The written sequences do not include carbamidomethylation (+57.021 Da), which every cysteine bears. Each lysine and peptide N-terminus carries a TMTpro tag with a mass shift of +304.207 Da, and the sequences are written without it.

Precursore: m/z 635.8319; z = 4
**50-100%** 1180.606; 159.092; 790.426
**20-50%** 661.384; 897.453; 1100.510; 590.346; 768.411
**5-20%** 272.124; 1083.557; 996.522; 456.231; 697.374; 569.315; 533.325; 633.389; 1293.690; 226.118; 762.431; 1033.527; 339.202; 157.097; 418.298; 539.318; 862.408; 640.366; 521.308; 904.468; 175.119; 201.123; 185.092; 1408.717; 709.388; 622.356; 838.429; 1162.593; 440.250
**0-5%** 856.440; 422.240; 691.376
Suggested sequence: IDGAEWGVDLPSVEAQLGSHR
Conf.: 99%
Other contenders: -
Calculated monoisotopic mass: 2539.2992 Da; Precursor mass error: -0.3 ppm; Explained intensity: 80%; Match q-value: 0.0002; Protein: Plectin (Plec, P30427); Location: 679-699; Observed mass: 2539.298 Da; Order not shown by the fragments: W6-G7, G18-H20
Peak labels:
ion	m/z
int. GV	157.097
immonium W	159.092
y1	175.119
int. PS	185.092
int. GVD	272.124
b1	418.298
y4	456.231
b2	533.325
y5	569.315
b3	590.346
a4	633.389
b4	661.384
y6	697.374
a5	762.431
y7	768.411
b5	790.426
y8	897.453
y9	996.522
b7	1033.527
y10	1083.557
y11-18	1162.593
y11	1180.606
y12	1293.690
y13	1408.717

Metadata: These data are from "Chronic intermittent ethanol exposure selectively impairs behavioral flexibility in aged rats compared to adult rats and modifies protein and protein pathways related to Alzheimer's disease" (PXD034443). Sample from Rattus norvegicus. Sample details: material: hippocampus; time: young adult (8 weeks old at start); tmt mix: ethanol gavage and water gavage rats; fraction: 21. The proteins had been digested by trypsin. Spectra were acquired on Q Exactive HF.